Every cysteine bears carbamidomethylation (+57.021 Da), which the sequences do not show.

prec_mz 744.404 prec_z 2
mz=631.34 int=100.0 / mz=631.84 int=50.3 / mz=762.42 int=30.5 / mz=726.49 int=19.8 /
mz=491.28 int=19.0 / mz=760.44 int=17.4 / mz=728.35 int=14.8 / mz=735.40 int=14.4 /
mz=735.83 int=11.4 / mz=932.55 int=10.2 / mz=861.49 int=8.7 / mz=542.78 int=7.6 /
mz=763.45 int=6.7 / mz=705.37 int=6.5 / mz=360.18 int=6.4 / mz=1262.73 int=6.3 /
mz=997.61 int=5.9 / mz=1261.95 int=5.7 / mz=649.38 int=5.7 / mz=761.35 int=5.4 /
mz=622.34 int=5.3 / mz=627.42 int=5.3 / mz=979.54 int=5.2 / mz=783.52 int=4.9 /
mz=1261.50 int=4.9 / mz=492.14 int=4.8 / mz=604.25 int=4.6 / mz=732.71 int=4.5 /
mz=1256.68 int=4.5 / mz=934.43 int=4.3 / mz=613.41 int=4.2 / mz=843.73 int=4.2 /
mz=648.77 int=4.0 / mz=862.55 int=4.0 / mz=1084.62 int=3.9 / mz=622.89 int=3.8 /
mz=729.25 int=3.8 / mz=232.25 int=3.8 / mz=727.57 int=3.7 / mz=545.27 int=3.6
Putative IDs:
#1 LIPTMAVGTIMQGR (0.99)
Bond coverage: 9 of 13
Order not shown by the fragments: P3-M5, G13-R14
Labelled peaks:
mz=631.34 int=100.0 "y12++" / mz=631.84 int=50.3 "?" / mz=762.42 int=30.5 "y7+" / mz=726.49 int=19.8 "b7+" /
mz=491.28 int=19.0 "y4+" / mz=760.44 int=17.4 "?" / mz=728.35 int=14.8 "?" / mz=735.40 int=14.4 "precursor-H2O++" /
mz=735.83 int=11.4 "?" / mz=932.55 int=10.2 "y9+" / mz=861.49 int=8.7 "y8+" / mz=542.78 int=7.6 "?" /
mz=763.45 int=6.7 "y7+ isotope" / mz=705.37 int=6.5 "y6+" / mz=360.18 int=6.4 "y3+" / mz=1262.73 int=6.3 "?" /
mz=997.61 int=5.9 "b10+" / mz=1261.95 int=5.7 "?" / mz=649.38 int=5.7 "?" / mz=761.35 int=5.4 "?" /
mz=622.34 int=5.3 "y12-H2O++" / mz=627.42 int=5.3 "b6+" / mz=979.54 int=5.2 "b10-H2O+" / mz=783.52 int=4.9 "b8+" /
mz=1261.50 int=4.9 "?" / mz=492.14 int=4.8 "y4+ isotope" / mz=604.25 int=4.6 "y5+" / mz=732.71 int=4.5 "?" /
mz=1256.68 int=4.5 "b12+" / mz=934.43 int=4.3 "?" / mz=613.41 int=4.2 "?" / mz=843.73 int=4.2 "?" /
mz=648.77 int=4.0 "?" / mz=862.55 int=4.0 "y8+ isotope" / mz=1084.62 int=3.9 "?" / mz=622.89 int=3.8 "?" /
mz=729.25 int=3.8 "?" / mz=232.25 int=3.8 "y2+" / mz=727.57 int=3.7 "b7+ isotope" / mz=545.27 int=3.6 "?"

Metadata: The sample was taken from Prymnesium parvum. Recorded for this sample: strain: 12B1; material: lyophilized cell pellet; extract: tryptic peptides (urea/SDS lysate). Digestion enzyme: trypsin. Instrument and fragmentation method: Orbitrap Fusion, CID. The fragment scans are low resolution (about ±0.5 m/z).